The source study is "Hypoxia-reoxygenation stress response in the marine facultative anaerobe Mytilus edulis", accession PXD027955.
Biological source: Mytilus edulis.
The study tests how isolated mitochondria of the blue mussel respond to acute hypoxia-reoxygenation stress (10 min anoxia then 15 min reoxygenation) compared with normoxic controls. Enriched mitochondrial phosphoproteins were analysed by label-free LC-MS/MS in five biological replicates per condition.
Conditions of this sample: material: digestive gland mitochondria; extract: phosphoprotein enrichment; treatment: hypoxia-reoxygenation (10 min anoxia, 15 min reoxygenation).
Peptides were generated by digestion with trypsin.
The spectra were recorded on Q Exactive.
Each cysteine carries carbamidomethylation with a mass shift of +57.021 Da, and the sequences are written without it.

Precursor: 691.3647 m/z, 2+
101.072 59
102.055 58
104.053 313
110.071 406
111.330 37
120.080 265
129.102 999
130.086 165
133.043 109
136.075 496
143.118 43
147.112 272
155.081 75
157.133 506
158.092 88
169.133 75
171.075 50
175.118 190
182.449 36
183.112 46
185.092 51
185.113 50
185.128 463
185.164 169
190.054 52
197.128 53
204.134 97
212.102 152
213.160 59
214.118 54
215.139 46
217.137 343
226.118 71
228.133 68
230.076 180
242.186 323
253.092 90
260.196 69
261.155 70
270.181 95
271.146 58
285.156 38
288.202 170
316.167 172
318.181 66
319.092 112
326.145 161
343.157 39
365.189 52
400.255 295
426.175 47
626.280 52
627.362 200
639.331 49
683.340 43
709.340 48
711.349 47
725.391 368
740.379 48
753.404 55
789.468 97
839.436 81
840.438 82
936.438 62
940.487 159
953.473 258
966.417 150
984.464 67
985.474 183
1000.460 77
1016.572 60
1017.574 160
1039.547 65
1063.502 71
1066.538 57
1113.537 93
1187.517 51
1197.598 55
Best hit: AIMINNPNNPVGK
ID confidence: 0.99
PTMs: none
Molecular formula: C59H100N18O18S
Calculated monoisotopic mass: 1380.7184 Da
Precursor mass error: -2.5 ppm
Share of listed intensity explained: 40%
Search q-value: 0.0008
Source protein: CCBL (MEDL_44220, A0A8S3TCC6)
Residues: 216-228
Species: Mytilus edulis
Observed mass: 1380.715 Da
Residues whose order the peaks leave open: A1-I2, P7-N9, P10-V11
Ions assigned: 104.053 (Imm-M); 129.102 (y1-H2O); 130.086 (y1-NH3); 147.112 (y1); 157.133 (a2); 185.128 (b2); 204.134 (y2); 316.167 (b3); 326.145 (NNP internal); 400.255 (y4); 639.331 (b6-H2O); 725.391 (y7); 839.436 (y8); 840.438 (y8 isotope); 953.473 (y9); 1197.598 (y11)